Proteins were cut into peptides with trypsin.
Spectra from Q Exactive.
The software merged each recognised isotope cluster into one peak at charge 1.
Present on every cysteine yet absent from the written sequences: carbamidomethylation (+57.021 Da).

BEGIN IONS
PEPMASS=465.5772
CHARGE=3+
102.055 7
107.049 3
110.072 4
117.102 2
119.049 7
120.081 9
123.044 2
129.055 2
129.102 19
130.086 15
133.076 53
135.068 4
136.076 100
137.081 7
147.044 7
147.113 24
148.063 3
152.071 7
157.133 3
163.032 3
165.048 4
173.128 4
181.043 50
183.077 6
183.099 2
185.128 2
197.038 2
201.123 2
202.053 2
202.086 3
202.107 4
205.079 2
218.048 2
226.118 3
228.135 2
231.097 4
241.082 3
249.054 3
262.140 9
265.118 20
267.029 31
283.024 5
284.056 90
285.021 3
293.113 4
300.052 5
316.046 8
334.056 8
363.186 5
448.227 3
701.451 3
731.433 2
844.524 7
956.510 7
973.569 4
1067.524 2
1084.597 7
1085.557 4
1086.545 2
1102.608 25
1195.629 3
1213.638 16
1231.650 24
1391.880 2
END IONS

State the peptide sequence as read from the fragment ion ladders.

The 3+ precursor at m/z 465.5772 corresponds to a neutral mass of 1393.710 Da.

y ladder, starting at 19.018 for water plus a proton, read from the C-terminus:
y1 147.113: +128.095 = K
y2 262.140: +115.027 = D
y3 363.186: +101.046 = T
y 844.524: +481.338 = residues left unassigned
y 973.569: +129.045 = E
y 1102.608: +129.039 = E
y 1231.650: +129.042 = E
From the final y ion to the whole peptide (MH+): 163.07 = Y

That gives YEEE{481.338}TDK; these steps do not settle the rest.

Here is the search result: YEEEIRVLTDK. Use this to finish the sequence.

Gap 481.338 -> IRVL (481.338)
The peptide's calculated mass is 1393.709 Da.

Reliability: 99%
Identified fragments: E immonium = 102.055, y1-H2O = 129.102, y1-NH3 = 130.086, Y immonium = 136.076, Y immonium isotope = 137.081, y1 = 147.113, y2 = 262.140, a2 = 265.118, b2 = 293.113, y3 = 363.186, y7 = 844.524, y8 = 973.569, y9-H2O = 1084.597, y9 = 1102.608, y10-H2O = 1213.638, y10 = 1231.650